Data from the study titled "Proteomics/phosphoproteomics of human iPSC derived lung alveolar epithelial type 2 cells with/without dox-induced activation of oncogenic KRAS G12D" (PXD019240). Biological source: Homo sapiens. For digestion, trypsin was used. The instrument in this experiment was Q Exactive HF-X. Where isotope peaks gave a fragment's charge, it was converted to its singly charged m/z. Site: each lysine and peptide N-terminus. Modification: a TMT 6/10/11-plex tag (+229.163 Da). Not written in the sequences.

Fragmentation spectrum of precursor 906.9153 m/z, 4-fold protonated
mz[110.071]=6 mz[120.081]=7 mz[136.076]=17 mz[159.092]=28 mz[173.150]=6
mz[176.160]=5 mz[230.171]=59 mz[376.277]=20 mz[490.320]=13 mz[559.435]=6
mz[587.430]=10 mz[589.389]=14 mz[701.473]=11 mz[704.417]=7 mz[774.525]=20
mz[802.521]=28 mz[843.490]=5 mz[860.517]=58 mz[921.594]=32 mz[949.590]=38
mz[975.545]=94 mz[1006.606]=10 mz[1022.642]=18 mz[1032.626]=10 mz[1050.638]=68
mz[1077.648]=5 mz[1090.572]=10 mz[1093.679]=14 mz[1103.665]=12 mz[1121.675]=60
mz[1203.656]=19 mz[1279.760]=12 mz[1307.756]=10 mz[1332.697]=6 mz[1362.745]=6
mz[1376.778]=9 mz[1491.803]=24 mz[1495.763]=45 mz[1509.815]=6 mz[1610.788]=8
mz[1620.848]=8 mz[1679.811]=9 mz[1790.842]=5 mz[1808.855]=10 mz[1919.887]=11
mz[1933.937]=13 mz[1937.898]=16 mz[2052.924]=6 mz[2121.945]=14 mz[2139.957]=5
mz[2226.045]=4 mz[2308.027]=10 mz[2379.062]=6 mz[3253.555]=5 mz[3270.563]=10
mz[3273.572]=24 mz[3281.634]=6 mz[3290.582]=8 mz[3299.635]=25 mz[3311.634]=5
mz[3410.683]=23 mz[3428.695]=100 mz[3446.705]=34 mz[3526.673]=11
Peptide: KNTFTAWS[Phospho]DEES[Phospho]DYEIDDRDVNK (confidence 0.99)
Formula: C142[13C]12H235N34[15N]3O59P2
Precursor error: +0.2 ppm
Precursor neutral mass: 3623.632 Da
Order taken from the database: S8-S12
What each peak is:
ion	m/z
y6	975.545
b5	1050.638
b6	1121.675
cleaved tag	230.171
y5	860.517
y10	1495.763
b4	949.590
a4	921.594
immonium W	159.092
b3	802.521
b9-H3PO4	1491.803
y1	376.277
a3	774.525
y8	1203.656
a5	1022.642
immonium Y	136.076
y14-H3PO4	1937.898
y3	589.389
a6	1093.679
y2	490.320
a7	1279.760
b6-H2O	1103.665
b2	701.473
y13-H3PO4	1808.855
b1	587.430
b5-H2O	1032.626
b7	1307.756
y7	1090.572
y12-H3PO4	1679.811
b8-H3PO4	1376.778
b10-H3PO4	1620.848
y11	1610.788
immonium F	120.081
y4	704.417
a1	559.435
y15-H3PO4	2052.924
y9	1332.697
y5-NH3	843.490